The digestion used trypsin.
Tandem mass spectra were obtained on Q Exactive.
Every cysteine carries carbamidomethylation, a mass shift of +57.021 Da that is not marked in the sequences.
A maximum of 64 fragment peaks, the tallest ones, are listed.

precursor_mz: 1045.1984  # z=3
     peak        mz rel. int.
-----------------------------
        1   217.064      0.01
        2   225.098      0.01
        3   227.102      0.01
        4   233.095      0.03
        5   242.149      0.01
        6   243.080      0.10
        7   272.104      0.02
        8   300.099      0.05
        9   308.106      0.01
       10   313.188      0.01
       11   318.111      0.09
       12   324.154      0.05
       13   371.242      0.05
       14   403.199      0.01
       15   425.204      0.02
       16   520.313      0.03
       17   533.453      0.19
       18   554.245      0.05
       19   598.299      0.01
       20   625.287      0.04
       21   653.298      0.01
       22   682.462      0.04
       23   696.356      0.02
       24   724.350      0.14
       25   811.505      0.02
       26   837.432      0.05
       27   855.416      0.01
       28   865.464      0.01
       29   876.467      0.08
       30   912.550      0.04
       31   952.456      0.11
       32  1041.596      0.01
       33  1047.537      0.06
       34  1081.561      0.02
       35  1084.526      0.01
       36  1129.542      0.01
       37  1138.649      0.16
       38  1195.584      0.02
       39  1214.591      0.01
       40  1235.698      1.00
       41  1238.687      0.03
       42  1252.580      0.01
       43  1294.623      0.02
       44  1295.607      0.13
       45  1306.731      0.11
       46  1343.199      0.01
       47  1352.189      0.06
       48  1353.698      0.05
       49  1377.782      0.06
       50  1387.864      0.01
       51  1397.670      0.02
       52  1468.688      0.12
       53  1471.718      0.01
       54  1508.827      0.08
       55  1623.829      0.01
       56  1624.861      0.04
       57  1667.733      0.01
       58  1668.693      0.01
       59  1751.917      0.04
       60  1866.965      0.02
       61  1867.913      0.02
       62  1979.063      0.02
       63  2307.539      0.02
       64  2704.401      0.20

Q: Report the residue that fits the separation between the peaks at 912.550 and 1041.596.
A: With a residue mass of 129.043, glutamate (E) matches the gap of 129.046.

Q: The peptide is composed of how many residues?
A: Length: 29 residues.

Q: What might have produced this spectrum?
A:
- EMGLPPETEAVLDKDMAAPPETEVIVPVR	0.99

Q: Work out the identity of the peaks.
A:
227.102 → internal PE
233.095 → a2+
243.080 → b2-H2O+
300.099 → b3-H2O+
318.111 → b3+
324.154 → internal PPE
371.242 → y3+
425.204 → internal PPET
554.245 → internal PPETE
625.287 → internal PPETEA
682.462 → y6+
811.505 → y7+
876.467 → y16++
912.550 → y8+
1041.596 → y9+
1138.649 → y10+
1235.698 → y11+
1306.731 → y12+
1343.199 → y25-H2O++
1352.189 → y25++
1377.782 → y13+
1471.718 → b28-NH3++
1508.827 → y14+
1623.829 → y15+
1751.917 → y16+
1866.965 → y17+

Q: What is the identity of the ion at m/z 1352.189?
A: What appears at m/z 1352.189 is y25++, namely the last 25 residues (PPETEAVLDKDMAAPPETEVIVPVR), charge 2+.

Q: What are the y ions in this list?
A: y3, y6, y7, y8, y9, y10, y11, y12, y13, y14, y15, y16, y17 and y25.

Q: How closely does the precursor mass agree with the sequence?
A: The calculated m/z equals 1045.1980; accordingly, the error equals +0.3 ppm.